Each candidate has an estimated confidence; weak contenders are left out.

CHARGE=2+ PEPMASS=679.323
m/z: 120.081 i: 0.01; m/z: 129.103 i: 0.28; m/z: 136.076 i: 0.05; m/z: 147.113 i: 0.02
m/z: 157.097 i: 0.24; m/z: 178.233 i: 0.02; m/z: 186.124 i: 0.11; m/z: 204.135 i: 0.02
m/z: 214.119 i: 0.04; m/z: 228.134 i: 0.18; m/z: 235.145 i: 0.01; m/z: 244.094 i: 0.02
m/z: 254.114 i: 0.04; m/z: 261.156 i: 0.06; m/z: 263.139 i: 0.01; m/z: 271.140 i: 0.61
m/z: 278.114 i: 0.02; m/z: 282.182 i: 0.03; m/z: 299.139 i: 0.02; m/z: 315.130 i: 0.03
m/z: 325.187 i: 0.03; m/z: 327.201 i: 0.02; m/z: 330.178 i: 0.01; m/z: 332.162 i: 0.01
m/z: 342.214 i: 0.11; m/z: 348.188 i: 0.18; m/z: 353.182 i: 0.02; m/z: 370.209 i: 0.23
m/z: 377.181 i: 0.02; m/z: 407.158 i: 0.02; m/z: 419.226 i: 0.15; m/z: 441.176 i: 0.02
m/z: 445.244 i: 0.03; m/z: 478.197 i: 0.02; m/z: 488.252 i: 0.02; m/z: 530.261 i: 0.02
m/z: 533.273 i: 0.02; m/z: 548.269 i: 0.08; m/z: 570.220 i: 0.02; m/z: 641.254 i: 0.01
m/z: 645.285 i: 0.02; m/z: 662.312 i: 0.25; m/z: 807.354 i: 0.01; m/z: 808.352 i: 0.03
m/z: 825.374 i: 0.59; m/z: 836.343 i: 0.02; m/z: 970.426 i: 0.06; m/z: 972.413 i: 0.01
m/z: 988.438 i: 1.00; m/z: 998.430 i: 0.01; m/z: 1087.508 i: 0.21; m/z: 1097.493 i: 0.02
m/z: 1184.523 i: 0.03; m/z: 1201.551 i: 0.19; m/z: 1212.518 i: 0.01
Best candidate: (+43.01)-INVYYNEASGGK
How sure: 70%
Other contenders: none close
Observed mass: 1356.631 Da
Fragment assignments:
a1 129.10
immonium Y 136.08
y1 147.11
b1 157.10
y2-H2O 186.12
y2 204.14
internal NV 214.12
internal VY-CO 235.15
internal NE 244.09
b2-NH3 254.11
y3 261.16
internal VY 263.14
b2 271.14
internal YN 278.11
internal NEA 315.13
y4-H2O 330.18
a3 342.21
y4 348.19
b3-NH3 353.18
b3 370.21
internal NVY 377.18
internal YNE 407.16
y5 419.23
internal YYN 441.18
internal YNEA 478.20
y6-H2O 530.26
b4 533.27
y6 548.27
internal YYNE 570.22
y7-NH3 645.29
y7 662.31
y8-NH3 808.35
y8 825.37
y9-H2O 970.43
y9 988.44
y10 1087.51
b9 1097.49
y11-NH3 1184.52
y11 1201.55

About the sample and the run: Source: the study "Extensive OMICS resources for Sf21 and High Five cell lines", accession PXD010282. Species in the dataset: Spodoptera frugiperda and Trichoplusia ni. Recorded for this sample: strain: High Five; material: cells; extract: tryptic peptides, high pH reversed-phase prefractionated; method: MaxQuant Andromeda peak list, HCD FTMS. Digest: trypsin. These are deconvoluted peaks, so an ion of higher charge, the precursor included, can appear at its 1+ m/z.